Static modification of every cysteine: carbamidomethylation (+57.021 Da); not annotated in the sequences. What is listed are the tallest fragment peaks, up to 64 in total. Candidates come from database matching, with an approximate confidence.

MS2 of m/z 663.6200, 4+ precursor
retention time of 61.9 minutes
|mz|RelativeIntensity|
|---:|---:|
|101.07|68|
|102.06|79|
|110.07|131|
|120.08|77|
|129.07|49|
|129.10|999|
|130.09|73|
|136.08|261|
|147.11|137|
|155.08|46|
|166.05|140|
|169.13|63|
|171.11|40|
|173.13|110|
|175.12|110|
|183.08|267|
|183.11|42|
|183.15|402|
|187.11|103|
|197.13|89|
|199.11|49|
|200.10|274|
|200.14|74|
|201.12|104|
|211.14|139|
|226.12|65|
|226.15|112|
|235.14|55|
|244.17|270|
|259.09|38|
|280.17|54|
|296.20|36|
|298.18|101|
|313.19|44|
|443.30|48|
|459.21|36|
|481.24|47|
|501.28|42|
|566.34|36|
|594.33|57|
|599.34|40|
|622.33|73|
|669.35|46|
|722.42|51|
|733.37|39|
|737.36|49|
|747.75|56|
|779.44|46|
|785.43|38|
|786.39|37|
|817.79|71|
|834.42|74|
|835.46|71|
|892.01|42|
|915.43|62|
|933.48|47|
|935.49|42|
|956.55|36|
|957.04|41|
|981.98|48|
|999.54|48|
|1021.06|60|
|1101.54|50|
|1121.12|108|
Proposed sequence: AQPLSLEELLAKKKAEEEAEAKPK at M+1
P(correct): 0.90
Alternative assignments: nothing close
PTMs: none | Elemental formula: C117H200N30O39 | Monoisotopic mass: 2649.4589 Da | Matched intensity: 49% | Backbone bonds with an ion: 10 of 23 | Protein match: Probable ATP-dependent RNA helicase DDX23 (DDX23, Q9BUQ8)
Interpreted peaks:
y1+ 147.11
y2+ 244.17
y4+ 443.30
y10+ 1101.54
y16++ 892.01
y17++ 956.55
y18++ 1021.06
y20++ 1121.12
y20+++ 747.75
y21+++ 785.43
y22+++ 817.79
b2+ 200.10
y1-H2O+ 129.10
y1-NH3+ 130.09
y2-H2O+ 226.15
y6-H2O++ 313.19
b2-NH3+ 183.08
internal-PLS-H2O 280.17
internal-PLS 298.18
internal-PLSLEE 669.35
immonium Q 101.07
immonium E 102.06

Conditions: Species of origin: Homo sapiens. Sample conditions: material: peripheral blood mononuclear cells; treatment: inflammatory stimulation; extract: nuclear proteins; method: Q Exactive LC-MS/MS. Proteins were digested with trypsin. Fragmentation | HCD.